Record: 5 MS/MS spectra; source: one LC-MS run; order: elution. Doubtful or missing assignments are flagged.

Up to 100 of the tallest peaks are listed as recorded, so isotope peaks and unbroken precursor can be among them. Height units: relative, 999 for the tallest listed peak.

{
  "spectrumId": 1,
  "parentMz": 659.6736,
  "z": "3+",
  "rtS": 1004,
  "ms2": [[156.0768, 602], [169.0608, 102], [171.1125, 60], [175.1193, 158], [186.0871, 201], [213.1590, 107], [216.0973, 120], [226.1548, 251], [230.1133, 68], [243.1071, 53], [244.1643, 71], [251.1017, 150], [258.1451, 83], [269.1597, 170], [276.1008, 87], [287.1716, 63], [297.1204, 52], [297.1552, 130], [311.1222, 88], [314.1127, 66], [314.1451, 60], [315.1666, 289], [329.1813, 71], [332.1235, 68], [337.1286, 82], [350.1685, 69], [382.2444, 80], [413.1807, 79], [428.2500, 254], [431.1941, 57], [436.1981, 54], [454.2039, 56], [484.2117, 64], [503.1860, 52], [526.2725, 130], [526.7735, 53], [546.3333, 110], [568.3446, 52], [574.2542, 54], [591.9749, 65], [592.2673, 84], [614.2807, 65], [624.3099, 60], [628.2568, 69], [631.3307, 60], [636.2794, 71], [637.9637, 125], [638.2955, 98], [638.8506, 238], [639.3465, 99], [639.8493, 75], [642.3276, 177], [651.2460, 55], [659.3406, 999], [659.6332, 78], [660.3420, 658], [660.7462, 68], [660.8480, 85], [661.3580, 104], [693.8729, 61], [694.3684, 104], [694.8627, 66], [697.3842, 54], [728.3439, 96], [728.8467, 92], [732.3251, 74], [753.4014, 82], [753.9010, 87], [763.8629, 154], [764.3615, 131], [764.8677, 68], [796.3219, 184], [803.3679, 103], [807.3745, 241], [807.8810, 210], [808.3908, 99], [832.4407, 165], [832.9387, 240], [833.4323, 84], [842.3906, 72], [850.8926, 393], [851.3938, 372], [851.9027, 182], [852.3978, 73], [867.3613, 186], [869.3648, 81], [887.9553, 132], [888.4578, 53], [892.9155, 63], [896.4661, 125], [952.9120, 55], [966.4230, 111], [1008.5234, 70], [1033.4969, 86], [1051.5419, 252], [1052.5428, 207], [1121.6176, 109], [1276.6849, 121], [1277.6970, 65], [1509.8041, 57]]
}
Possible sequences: {"ANQGTTQPKPEQESVLLH": 0.99}
PTMs: none
Fragment assignments: {"156.0768": "y1", "269.1597": "y2", "382.2444": "y3", "568.3446": "y5", "697.3842": "y6", "1051.5419": "y9", "526.2725": "y9^2", "1276.6849": "y11", "638.8506": "y11^2", "753.4014": "y13^2", "832.4407": "y15^2", "896.4661": "y16^2", "186.0871": "b2", "314.1451": "b3", "693.8729": "y12-18^2", "694.3684": "y12-17^2", "887.9553": "y16-17^2", "169.0608": "b2-17", "297.1204": "b3-17", "454.2039": "b5-18", "526.7735": "y9^2 isotope", "639.3465": "y11^2 isotope", "639.8493": "y11^2 2nd isotope", "753.9010": "y13^2 isotope", "832.9387": "y15^2 isotope", "888.4578": "y16-17^2 isotope", "1052.5428": "y9 isotope", "1277.6970": "y11 isotope"}

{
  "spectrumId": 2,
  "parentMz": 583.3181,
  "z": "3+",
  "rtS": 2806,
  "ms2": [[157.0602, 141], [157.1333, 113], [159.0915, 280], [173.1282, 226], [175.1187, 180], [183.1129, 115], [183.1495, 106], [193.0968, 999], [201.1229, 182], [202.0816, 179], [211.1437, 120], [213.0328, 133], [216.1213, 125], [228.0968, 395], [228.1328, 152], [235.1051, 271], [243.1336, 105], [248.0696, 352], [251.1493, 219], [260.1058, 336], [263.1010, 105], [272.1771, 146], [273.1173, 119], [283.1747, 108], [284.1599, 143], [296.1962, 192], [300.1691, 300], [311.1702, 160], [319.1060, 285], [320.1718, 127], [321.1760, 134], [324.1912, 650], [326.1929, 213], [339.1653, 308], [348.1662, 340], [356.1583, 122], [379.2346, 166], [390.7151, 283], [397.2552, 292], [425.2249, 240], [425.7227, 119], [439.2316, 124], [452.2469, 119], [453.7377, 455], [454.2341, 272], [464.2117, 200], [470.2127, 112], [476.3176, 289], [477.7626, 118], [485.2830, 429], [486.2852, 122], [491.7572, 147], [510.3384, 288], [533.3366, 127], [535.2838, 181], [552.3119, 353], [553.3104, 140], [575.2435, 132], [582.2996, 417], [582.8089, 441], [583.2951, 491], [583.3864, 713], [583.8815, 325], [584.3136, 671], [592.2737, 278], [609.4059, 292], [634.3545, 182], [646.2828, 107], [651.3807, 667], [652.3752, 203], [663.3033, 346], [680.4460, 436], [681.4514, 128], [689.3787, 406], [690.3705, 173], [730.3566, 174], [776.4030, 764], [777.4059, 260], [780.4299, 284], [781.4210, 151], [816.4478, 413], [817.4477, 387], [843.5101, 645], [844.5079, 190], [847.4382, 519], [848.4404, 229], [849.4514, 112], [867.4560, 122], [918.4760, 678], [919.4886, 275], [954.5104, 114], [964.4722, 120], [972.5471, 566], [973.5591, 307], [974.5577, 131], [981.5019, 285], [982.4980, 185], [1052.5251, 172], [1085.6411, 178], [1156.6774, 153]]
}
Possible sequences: {"(+57.02)-YSGVGAAIEYAVLHLK": 0.70}
Fragment assignments: {"397.2552": "y3", "510.3384": "y4", "609.4059": "y5", "680.4460": "y6", "843.5101": "y7", "972.5471": "y8", "1085.6411": "y9", "1156.6774": "y10", "464.2117": "b4", "592.2737": "b6", "663.3033": "b7", "776.4030": "b8", "634.3545": "y12-17^2", "193.0968": "a1", "228.1328": "internal-VGA", "681.4514": "y6 isotope", "777.4059": "b8 isotope", "844.5079": "y7 isotope", "973.5591": "y8 isotope", "974.5577": "y8 2nd isotope"}

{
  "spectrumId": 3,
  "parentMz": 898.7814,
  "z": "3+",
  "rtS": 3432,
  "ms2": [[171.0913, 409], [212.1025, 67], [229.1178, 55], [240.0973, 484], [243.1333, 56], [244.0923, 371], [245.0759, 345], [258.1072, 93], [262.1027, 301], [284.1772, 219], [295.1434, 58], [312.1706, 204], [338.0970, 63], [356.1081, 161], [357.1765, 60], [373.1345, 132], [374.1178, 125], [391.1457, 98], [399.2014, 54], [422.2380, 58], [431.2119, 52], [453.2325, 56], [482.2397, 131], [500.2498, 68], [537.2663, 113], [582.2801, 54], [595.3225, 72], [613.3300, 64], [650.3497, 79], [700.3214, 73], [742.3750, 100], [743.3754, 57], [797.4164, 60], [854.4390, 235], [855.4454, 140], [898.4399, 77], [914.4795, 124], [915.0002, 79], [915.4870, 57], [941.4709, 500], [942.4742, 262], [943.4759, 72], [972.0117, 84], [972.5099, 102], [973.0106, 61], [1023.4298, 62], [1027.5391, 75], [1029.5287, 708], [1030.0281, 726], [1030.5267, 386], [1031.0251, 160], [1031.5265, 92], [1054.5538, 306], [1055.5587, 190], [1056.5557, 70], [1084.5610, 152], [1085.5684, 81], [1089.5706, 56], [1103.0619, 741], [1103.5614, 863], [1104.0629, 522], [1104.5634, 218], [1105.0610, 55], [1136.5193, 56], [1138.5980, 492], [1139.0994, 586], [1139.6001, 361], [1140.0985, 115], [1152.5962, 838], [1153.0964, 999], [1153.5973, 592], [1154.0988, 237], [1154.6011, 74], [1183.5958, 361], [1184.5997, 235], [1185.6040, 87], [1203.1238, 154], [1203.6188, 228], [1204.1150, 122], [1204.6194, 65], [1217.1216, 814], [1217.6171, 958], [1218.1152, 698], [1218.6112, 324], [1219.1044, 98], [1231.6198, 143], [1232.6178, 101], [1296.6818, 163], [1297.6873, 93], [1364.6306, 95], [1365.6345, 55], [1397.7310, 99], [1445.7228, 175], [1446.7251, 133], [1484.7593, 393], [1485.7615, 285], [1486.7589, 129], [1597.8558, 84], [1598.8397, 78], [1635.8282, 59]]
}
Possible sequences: no confident match

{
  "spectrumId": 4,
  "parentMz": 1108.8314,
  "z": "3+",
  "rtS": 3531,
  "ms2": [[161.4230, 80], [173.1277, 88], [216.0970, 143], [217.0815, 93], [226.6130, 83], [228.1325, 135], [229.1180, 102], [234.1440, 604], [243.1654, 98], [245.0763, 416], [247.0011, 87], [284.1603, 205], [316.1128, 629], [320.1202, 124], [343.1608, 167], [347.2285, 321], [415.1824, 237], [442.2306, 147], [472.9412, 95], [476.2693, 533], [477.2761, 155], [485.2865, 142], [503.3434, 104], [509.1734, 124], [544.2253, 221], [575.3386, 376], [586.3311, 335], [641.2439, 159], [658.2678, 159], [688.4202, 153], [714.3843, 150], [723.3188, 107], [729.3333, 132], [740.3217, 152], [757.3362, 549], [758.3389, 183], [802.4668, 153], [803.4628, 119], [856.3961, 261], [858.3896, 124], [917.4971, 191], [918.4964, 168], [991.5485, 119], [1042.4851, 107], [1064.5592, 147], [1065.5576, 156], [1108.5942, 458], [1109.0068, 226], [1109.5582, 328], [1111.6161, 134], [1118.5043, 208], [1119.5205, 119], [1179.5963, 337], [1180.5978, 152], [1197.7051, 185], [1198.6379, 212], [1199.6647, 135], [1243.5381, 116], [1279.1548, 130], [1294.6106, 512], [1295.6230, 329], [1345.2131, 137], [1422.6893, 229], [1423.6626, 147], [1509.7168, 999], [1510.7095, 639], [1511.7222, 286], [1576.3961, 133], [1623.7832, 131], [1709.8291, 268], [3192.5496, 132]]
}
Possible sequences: {"DEAVENVVDFMDSYSISQDDFDNIVEISK as its M+1 isotope": 0.99}
PTMs: none
Fragment assignments: {"234.1440": "y2", "347.2285": "y3", "476.2693": "y4", "575.3386": "y5", "688.4202": "y6", "802.4668": "y7", "917.4971": "y8", "1064.5592": "y9", "1179.5963": "y10", "1294.6106": "y11", "1422.6893": "y12", "1509.7168": "y13", "1709.8291": "y15", "245.0763": "b2", "316.1128": "b3", "415.1824": "b4", "544.2253": "b5", "658.2678": "b6", "757.3362": "b7", "856.3961": "b8", "1118.5043": "b10", "641.2439": "b6-17", "740.3217": "b7-17", "217.0815": "a2", "216.0970": "internal-SQ", "228.1325": "internal-NI", "229.1180": "internal-VE", "343.1608": "internal-VEN", "442.2306": "internal-VENV", "509.1734": "internal-DFMD", "477.2761": "y4 isotope", "758.3389": "b7 isotope", "803.4628": "y7 isotope", "918.4964": "y8 isotope", "1065.5576": "y9 isotope", "1180.5978": "y10 isotope", "1295.6230": "y11 isotope", "1510.7095": "y13 isotope", "1511.7222": "y13 2nd isotope"}

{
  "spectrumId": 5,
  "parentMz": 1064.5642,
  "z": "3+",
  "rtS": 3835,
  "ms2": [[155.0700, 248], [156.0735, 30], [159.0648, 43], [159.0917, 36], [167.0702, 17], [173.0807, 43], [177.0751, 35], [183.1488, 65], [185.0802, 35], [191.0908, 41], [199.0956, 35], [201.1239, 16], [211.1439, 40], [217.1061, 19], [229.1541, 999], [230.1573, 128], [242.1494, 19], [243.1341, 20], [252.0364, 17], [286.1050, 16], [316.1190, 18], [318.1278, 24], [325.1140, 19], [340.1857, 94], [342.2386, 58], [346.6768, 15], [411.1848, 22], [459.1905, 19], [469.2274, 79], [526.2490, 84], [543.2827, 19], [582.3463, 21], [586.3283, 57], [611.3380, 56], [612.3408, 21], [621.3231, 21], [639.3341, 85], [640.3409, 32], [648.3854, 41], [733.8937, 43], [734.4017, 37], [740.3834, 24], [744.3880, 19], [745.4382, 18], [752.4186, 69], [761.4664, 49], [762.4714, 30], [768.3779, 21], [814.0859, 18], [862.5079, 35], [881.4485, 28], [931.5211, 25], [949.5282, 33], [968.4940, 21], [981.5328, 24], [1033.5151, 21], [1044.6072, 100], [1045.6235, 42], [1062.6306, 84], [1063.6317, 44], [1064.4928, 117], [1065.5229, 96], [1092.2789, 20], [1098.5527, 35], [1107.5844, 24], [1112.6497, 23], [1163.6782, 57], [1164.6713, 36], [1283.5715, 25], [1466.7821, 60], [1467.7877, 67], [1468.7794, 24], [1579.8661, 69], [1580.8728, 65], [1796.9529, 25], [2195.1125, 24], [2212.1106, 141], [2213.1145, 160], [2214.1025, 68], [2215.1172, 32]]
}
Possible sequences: {"IVGLHQITSITSTDITDTWEPLEEGLLPL": 0.90}
PTMs: none
Fragment assignments: {"229.1541": "y2", "342.2386": "y3", "648.3854": "b6", "761.4664": "b7", "862.5079": "b8", "1062.6306": "b10", "1163.6782": "b11", "582.3463": "b11^2", "1466.7821": "b14", "733.8937": "b14^2", "1579.8661": "b15", "2212.1106": "b20", "211.1439": "y2-18", "752.4186": "y7-18", "1033.5151": "b19-17^2", "201.1239": "internal-SI", "242.1494": "internal-QI", "243.1341": "internal-LE", "318.1278": "internal-TDT", "340.1857": "internal-EPL", "469.2274": "internal-EPLE", "526.2490": "internal-PLEEG", "639.3341": "internal-PLEEGL", "159.0917": "Imm-W", "230.1573": "y2 isotope", "640.3409": "internal-PLEEGL isotope", "734.4017": "b14^2 isotope", "762.4714": "b7 isotope", "1063.6317": "b10 isotope", "1164.6713": "b11 isotope", "1467.7877": "b14 isotope", "1468.7794": "b14 2nd isotope", "1580.8728": "b15 isotope", "2213.1145": "b20 isotope", "2214.1025": "b20 2nd isotope", "2215.1172": "b20 3rd isotope"}

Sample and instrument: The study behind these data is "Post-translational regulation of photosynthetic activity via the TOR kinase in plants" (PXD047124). Taxonomy: Nicotiana benthamiana. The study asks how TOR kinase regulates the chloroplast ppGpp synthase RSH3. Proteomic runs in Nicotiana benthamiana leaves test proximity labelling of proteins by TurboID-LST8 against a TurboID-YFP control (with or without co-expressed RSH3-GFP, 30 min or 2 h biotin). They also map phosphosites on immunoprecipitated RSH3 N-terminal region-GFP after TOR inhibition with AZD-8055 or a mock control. Sample details: material: leaf; treatment: AZD-8055 (TOR inhibitor); dose: 10 µM. Enzyme: trypsin. The instrument was Q Exactive, and the fragmentation method was HCD.